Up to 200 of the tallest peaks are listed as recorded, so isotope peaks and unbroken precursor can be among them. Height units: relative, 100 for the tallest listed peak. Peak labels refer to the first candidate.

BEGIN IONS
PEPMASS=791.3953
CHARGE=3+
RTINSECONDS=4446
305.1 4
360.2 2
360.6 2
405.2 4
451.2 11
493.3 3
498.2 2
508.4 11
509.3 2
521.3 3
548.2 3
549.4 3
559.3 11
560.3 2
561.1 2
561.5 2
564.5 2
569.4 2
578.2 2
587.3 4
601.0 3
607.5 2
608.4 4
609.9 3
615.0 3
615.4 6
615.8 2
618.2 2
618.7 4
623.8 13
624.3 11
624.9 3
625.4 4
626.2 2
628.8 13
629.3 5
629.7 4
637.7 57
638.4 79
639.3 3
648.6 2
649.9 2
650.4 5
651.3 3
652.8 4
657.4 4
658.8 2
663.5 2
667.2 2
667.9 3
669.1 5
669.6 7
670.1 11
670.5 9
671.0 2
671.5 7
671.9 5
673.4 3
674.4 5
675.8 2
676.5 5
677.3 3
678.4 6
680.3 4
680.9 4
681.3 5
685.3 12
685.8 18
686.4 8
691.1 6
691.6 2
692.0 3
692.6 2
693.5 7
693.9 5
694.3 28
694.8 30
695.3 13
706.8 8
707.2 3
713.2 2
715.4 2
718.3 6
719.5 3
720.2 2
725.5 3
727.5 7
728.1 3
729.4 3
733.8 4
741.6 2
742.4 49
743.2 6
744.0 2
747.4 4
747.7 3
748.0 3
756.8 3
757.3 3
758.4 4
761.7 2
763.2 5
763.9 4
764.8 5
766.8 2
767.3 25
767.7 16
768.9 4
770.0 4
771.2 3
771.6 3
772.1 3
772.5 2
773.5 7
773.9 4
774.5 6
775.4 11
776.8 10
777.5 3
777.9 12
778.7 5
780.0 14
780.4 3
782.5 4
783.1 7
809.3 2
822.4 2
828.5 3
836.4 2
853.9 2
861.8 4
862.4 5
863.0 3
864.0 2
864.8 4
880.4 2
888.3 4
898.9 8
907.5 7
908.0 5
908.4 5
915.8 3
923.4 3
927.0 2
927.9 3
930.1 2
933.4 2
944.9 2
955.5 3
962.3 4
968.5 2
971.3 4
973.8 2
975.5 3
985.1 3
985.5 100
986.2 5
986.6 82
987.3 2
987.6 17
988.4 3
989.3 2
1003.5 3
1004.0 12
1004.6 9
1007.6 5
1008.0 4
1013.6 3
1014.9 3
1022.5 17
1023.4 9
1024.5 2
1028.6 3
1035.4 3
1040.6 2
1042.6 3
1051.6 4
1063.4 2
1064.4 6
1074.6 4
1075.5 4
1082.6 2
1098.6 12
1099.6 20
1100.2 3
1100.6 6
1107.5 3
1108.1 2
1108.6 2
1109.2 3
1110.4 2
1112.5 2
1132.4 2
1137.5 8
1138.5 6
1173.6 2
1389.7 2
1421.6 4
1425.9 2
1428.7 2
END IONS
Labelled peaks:
| m/z | ion |
|---|---|
| 559.3 | y5 |
| 674.4 | y6 |
| 775.4 | y7 |
| 985.5 | y9 |
| 1098.6 | y10 |
| 451.2 | y12+++ |
| 521.3 | b2 |
| 650.4 | b3 |
| 836.4 | b4 |
| 1022.5 | b6 |
| 1137.5 | b7 |
| 637.7 | b8++ |
| 694.8 | b9++ |
| 1099.6 | b17++ |
| 1004.6 | b6-H2O |
| 685.3 | b9-H2O++ |
| 560.3 | y5 isotope |
| 1023.4 | b6 isotope |
| 1138.5 | b7 isotope |
Best candidate: [+304.2071]-SEEWADN[+0.9840]HLPLTDAELAR (prob. 0.90)
Modified residues: a TMTpro tag on the N-terminus and deamidation on N7 | Chemical formula: C97[13C]7H159N25[15N]2O36 | Calculated monoisotopic mass: 2371.1617 Da | Error: +1.0 ppm | Matched intensity: 25% | Backbone bonds with an ion: 11 of 17 | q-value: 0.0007 | Source protein: Perilipin-3 (PLIN3, O60664) | Location: 196-213 | Species: Homo sapiens | Residues the ladder does not order: S1-E2, A5-D6, P10-L11, A14-A17

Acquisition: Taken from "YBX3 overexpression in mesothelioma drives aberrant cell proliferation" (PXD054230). The material is from Homo sapiens. Sample conditions: material: cultured cells; mixed conditions: mesothelioma patient-derived cell lines 7T, 8T, 13T and healthy primary control cells. The digestion used trypsin. Acquired on Orbitrap Fusion Lumos with CID. Fragments were measured at unit resolution, so match them within 0.5 m/z.